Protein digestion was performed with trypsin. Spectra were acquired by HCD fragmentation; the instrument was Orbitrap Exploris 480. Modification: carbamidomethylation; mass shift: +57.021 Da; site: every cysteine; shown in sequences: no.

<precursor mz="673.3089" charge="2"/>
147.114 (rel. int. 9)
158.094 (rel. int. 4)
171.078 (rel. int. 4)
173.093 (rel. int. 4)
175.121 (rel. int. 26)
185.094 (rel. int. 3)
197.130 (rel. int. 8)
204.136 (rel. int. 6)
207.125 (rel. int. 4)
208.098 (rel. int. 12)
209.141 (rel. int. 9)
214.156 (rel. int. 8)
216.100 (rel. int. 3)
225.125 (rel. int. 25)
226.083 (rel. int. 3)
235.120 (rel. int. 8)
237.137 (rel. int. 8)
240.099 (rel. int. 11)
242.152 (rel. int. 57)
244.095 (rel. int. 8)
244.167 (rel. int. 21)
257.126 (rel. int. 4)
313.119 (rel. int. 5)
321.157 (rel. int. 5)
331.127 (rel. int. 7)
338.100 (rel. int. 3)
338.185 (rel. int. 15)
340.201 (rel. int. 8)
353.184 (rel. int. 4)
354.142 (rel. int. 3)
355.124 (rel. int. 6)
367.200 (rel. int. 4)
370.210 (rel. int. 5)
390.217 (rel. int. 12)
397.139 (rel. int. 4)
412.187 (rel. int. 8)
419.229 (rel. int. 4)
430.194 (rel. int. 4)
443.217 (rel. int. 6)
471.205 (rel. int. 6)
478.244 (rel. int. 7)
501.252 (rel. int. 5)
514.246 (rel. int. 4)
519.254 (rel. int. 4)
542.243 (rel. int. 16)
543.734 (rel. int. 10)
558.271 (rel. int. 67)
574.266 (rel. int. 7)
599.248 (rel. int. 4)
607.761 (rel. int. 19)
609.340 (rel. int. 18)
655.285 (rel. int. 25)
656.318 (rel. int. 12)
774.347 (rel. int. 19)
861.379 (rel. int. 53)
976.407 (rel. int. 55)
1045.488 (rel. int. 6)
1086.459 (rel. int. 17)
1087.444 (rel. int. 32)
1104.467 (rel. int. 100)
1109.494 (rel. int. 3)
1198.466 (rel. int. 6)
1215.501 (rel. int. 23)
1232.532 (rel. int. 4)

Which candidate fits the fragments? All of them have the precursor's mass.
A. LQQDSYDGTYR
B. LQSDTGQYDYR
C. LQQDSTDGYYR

Chosen: C (LQQDSTDGYYR). Matched b and y ions per candidate: 9 for A, 5 for B and 11 for C.

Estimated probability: 99%
Interpreted peaks:
| m/z | ion |
|---|---|
| 175.121 | y1 |
| 338.185 | y2 |
| 501.252 | y3 |
| 558.271 | y4 |
| 774.347 | y6 |
| 861.379 | y7 |
| 976.407 | y8 |
| 1104.467 | y9 |
| 1232.532 | y10 |
| 242.152 | b2 |
| 370.210 | b3 |
| 158.094 | y1-NH3 |
| 321.157 | y2-NH3 |
| 655.285 | y5-H2O |
| 1086.459 | y9-H2O |
| 1087.444 | y9-NH3 |
| 543.734 | y9-H2O^2 |
| 1215.501 | y10-NH3 |
| 607.761 | y10-H2O^2 |
| 225.125 | b2-NH3 |
| 353.184 | b3-NH3 |
| 214.156 | a2 |
| 216.100 | internal-QD-CO |
| 244.095 | internal-QD |
| 257.126 | internal-QQ |
| 313.119 | internal-QDS-H2O |
| 331.127 | internal-QDS |